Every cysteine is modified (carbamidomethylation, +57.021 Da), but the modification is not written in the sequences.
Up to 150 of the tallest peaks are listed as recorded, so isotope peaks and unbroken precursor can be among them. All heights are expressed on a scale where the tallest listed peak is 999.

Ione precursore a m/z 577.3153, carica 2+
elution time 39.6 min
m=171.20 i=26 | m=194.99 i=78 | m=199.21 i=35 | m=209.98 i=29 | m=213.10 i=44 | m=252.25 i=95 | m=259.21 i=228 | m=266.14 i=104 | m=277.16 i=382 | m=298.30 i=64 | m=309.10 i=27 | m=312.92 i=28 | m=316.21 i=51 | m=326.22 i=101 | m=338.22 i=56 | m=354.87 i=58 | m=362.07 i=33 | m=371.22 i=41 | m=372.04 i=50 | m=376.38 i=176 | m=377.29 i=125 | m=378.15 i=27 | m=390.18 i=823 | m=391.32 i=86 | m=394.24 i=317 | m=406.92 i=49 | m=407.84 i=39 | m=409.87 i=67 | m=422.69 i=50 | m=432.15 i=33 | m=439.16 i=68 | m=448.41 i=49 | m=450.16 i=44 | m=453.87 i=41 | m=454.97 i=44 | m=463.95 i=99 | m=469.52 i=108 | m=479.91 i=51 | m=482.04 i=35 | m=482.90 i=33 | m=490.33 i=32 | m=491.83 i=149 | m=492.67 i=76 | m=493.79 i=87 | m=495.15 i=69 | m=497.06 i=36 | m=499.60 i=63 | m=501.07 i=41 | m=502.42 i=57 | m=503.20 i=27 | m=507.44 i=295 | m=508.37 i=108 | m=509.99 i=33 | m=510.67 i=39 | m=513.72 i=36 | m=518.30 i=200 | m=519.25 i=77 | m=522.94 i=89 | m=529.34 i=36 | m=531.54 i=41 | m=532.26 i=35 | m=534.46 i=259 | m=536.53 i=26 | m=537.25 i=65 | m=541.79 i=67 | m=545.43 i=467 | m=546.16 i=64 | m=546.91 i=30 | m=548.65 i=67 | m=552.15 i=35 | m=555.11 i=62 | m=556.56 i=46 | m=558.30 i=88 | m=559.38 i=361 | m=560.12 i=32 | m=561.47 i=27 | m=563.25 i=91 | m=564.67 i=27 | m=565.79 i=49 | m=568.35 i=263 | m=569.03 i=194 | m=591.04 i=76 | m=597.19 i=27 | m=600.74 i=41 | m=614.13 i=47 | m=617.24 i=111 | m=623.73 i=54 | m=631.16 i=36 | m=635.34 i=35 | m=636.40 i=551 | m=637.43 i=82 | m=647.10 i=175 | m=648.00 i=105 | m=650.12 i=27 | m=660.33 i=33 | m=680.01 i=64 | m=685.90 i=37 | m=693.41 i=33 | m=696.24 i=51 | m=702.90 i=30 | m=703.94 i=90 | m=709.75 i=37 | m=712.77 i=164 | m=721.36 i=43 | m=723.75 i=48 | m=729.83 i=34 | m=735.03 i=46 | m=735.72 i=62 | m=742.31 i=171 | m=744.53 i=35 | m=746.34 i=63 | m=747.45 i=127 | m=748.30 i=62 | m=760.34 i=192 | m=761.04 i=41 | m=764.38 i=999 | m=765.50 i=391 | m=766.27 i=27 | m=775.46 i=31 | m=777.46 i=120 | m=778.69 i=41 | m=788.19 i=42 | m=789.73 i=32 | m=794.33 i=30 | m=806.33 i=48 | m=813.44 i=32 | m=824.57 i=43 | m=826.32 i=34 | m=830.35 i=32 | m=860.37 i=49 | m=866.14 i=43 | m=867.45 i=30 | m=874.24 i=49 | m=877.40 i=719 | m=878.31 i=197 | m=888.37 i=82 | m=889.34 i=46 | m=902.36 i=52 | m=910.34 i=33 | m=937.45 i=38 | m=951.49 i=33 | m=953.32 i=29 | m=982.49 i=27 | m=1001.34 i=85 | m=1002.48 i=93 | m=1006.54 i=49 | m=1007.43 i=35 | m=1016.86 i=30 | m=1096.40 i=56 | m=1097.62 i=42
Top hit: M(ox)EIQEIQLK(+6) (80%); else M(ox)ELQEIQLK(+6) (20%)
Measured neutral mass: 1152.616 Da
Peak assignments, assuming the first: b2-H2O+ = 259.21 | y2+ = 266.14 | b2+ = 277.16 | y3-H2O+ = 376.38 | b3+ = 390.18 | b3+ 13C = 391.32 | y3+ = 394.24 | y4+ = 507.44 | y4+ 13C = 508.37 | b4+ = 518.30 | b4+ 13C = 519.25 | p-H2O++ = 568.35 | y5+ = 636.40 | y5+ 13C = 637.43 | b5+ = 647.10 | b6-H2O+ = 742.31 | y6-NH3+ = 747.45 | y6-NH3+ 13C = 748.30 | b6+ = 760.34 | y6+ = 764.38 | y6+ 13C = 765.50 | y7+ = 877.40 | y7+ 13C = 878.31 | b7+ = 888.37 | b7+ 13C = 889.34 | b8+ = 1001.34 | y8+ = 1006.54 | y8+ 13C = 1007.43

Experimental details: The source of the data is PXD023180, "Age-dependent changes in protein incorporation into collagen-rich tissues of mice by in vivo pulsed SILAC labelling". The sample comes from Mus musculus. Conditions of this sample: treatment: pulsed SILAC heavy lysine diet. Protease for the digest: trypsin. Fragmentation by CID. MS2 resolution: low (0.5 m/z tolerance).